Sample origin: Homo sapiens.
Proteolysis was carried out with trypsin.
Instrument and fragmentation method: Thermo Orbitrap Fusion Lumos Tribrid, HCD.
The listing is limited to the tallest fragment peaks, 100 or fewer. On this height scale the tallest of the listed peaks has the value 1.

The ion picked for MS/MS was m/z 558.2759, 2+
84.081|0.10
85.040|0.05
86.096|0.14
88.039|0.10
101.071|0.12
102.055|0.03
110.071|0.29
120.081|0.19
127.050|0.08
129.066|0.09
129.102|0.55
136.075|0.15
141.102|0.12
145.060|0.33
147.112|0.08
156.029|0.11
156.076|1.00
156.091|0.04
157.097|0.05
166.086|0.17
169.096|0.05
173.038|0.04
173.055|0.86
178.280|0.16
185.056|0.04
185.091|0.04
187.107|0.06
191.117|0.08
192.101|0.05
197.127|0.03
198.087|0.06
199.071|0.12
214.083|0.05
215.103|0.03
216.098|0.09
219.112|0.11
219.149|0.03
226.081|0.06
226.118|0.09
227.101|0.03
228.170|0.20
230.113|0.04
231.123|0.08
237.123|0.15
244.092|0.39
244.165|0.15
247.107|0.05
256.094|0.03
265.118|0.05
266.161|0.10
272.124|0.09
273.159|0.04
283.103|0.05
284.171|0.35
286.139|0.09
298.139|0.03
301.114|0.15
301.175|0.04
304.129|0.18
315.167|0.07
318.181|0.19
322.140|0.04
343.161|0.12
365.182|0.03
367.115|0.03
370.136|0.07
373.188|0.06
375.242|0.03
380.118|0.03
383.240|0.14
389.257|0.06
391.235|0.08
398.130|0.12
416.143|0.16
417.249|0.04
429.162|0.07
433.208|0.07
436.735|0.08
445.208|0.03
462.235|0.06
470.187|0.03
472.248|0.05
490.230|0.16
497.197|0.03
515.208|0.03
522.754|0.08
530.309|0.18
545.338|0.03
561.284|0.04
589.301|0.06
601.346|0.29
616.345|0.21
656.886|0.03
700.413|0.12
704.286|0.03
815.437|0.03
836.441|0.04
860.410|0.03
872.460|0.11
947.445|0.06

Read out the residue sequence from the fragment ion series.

With a charge of 2+, the precursor at m/z 558.2759 amounts to 1114.537 Da as a neutral molecule.

We read the y series from the C-terminus, starting from water plus a proton (19.018):
y1 156.076: +137.058 = H
y2 284.171: +128.095 = K
y3 383.240: +99.069 = V
y4 530.309: +147.069 = F
y5 601.346: +71.037 = A
y6 700.413: +99.067 = V
y7 815.437: +115.024 = D
y8 872.460: +57.023 = G
MH+ - last y ion: 243.08 = a gap (could be D + Q, or E + N, or G + W, in either order)

The b-ion series, read from the N-terminus, with a start of 1.007 (one proton):
b2 173.055: +172.048 = a gap (could be D + G, in either order)
b3 244.092: +71.037 = A
b4 301.114: +57.022 = G
b5 416.143: +115.029 = D
b6 515.208: +99.065 = V

So far the sequence reads {172.048}AGDVAFVKH, with masses in place of the unread parts.

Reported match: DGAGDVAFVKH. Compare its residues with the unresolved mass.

Gap 172.048 -> DG (172.048)
Whole peptide: calculated 1114.541 Da, measured 1114.537.

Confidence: almost certain
Peak annotations: 84.081 = Imm-K-NH3 | 88.039 = a1 | 101.071 = GA-CO internal | 110.071 = Imm-H | 120.081 = Imm-F | 129.066 = GA internal | 145.060 = a2 | 156.076 = y1 | 173.055 = b2 | 187.107 = DV-CO internal | 191.117 = AF-CO internal | 215.103 = DV internal | 216.098 = a3 | 219.112 = AF internal | 226.081 = b3-H2O | 228.170 = VK internal | 244.092 = b3 | 266.161 = y2-H2O | 272.124 = GDV internal | 283.103 = b4-H2O | 284.171 = y2 | 286.139 = DVA internal | 301.114 = b4 | 301.175 = y5++ | 318.181 = VAF internal | 343.161 = AGDV internal | 375.242 = FVK internal | 383.240 = y3 | 398.130 = b5-H2O | 416.143 = b5 | 417.249 = VAFV internal | 433.208 = DVAF internal | 436.735 = y8++ | 472.248 = y9++ | 497.197 = b6-H2O | 515.208 = b6 | 530.309 = y4 | 601.346 = y5 | 700.413 = y6 | 815.437 = y7 | 872.460 = y8